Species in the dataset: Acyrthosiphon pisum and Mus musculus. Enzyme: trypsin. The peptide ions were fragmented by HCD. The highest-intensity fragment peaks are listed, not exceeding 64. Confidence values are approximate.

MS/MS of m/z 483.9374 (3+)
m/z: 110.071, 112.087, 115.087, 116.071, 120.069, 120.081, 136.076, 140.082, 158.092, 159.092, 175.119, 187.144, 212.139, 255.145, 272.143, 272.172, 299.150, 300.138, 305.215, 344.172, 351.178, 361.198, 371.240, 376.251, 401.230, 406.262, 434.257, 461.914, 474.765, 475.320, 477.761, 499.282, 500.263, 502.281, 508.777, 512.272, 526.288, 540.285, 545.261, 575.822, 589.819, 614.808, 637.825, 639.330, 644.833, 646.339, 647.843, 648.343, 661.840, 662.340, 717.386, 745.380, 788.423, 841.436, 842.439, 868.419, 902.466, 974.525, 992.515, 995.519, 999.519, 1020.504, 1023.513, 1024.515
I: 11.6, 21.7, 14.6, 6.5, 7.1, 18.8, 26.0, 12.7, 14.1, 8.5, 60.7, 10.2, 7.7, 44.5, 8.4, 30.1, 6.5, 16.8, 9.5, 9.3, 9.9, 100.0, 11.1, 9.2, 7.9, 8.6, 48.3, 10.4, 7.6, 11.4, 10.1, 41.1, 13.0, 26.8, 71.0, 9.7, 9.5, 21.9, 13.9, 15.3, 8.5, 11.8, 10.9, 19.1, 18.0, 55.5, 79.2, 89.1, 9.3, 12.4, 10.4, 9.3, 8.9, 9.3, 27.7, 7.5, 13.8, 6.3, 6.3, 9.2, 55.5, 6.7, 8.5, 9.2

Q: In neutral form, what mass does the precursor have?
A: 1448.790 Da [(m/z − 1.00728) × 3].

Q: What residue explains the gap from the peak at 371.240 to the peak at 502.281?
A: Gap: 131.041 | Match: methionine (M) | Residue mass: 131.040

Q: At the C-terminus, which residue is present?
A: Arginine, written R.

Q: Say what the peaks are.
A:
- 175.12: y1
- 272.17: y2
- 371.24: y3
- 502.28: y4
- 508.78: y8 2+
- 434.26: b1
- 401.23: b4 2+
- 474.77: b5 2+
- 540.29: b6 2+
- 589.82: b7 2+
- 158.09: y1-NH3
- 255.15: y2-NH3
- 788.42: y6-NH3
- 902.47: y7-NH3
- 999.52: y8-NH3
- 500.26: y8-NH3 2+
- 406.26: a1
- 745.38: int(PNRFMV)
- 112.09: Imm-R-NH3
- 120.08: Imm-F
- 305.22: cleaved tag

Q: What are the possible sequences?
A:
1. (tmtpro)-EPNRFMVPR, probability 0.99

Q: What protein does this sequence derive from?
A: Glycogen phosphorylase, muscle form (Pygm, Q9WUB3, Mus musculus), residues 594 to 602.